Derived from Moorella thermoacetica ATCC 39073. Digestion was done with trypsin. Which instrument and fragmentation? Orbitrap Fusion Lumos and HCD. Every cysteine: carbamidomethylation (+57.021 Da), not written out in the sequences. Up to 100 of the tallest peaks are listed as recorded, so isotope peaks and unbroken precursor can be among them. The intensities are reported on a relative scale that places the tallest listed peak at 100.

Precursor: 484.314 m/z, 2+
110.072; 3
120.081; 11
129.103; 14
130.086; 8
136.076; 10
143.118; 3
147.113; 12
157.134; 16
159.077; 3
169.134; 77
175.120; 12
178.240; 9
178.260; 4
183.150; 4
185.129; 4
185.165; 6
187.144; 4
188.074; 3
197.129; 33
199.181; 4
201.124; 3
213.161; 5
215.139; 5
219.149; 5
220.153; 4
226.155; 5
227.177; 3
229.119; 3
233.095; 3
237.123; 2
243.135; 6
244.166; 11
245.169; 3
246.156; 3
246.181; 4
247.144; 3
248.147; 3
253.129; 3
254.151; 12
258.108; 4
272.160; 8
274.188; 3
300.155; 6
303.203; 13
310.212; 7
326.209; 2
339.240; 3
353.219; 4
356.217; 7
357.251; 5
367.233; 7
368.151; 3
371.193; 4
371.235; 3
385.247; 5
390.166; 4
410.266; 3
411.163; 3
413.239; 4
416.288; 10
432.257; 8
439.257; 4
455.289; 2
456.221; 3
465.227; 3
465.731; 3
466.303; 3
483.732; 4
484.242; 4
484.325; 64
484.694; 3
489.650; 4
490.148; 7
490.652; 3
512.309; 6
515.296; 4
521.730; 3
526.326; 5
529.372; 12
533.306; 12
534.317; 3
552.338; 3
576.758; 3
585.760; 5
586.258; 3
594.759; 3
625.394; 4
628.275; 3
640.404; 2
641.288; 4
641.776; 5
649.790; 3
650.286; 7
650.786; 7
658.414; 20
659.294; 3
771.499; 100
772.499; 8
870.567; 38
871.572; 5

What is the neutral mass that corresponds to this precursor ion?
By the relation M = (m/z − 1.00728) × 2, M is 966.613 Da.

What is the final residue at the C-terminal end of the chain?
K (lysine).

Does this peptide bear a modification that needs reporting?
None to report.

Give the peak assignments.
771.499 y7
169.134 a2
870.567 y8
197.129 b2
658.414 y6
129.103 y1-H2O
303.203 y3
147.113 y1
529.372 y5
416.288 y4
772.499 y7 13C
130.086 y1-NH3
310.212 b3
356.217 LEL internal
243.135 LE internal
185.165 VL-CO internal
215.139 LE-CO internal
871.572 y8 13C
213.161 VL internal
439.257 b4
413.239 ELLG internal
199.181 LL-CO internal
246.181 y2
552.338 b5
227.177 LL internal
640.404 y6-H2O
455.289 VLEL internal

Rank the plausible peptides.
{"PVLELLGVK": 0.99}

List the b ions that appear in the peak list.
b2, b3, b4 and b5.

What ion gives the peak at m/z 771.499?
Peak at m/z 771.499, assigned y7: the last 7 residues (LELLGVK), charge 1+.